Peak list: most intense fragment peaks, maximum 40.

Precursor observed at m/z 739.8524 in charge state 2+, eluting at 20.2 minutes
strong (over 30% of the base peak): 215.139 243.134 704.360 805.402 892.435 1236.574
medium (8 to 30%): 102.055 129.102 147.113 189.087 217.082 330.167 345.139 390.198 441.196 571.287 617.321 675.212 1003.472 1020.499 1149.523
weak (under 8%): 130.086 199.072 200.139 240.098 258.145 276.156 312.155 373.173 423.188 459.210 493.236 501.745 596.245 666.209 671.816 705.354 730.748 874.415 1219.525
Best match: LESEQSTSNLNEK, probability 99%
Mods: none
Monoisotopic mass: 1477.6896 Da
Mass error: +0.4 ppm
Matched intensity: 89%
Cleavages seen: 10 of 12
Residues whose order the peaks leave open: L1-E2, N9-L10
Peak assignments: 102.055 imm. E, 129.102 y1-18, 130.086 y1-17, 147.113 y1, 189.087 internal ST, 199.072 internal ES-18, 215.139 a2, 217.082 internal ES, 243.134 b2, 258.145 y2-18, 276.156 y2, 312.155 b3-18, 330.167 b3, 345.139 internal SEQ, 373.173 y3-17, 390.198 y3, 441.196 b4-18, 459.210 b4, 501.745 y9-18^2, 617.321 y5, 704.360 y6, 805.402 y7, 874.415 y8-18, 892.435 y8, 1003.472 y9-17, 1020.499 y9, 1149.523 y10, 1219.525 y11-17, 1236.574 y11

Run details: The sample derives from Homo sapiens. Peptides were fragmented with HCD.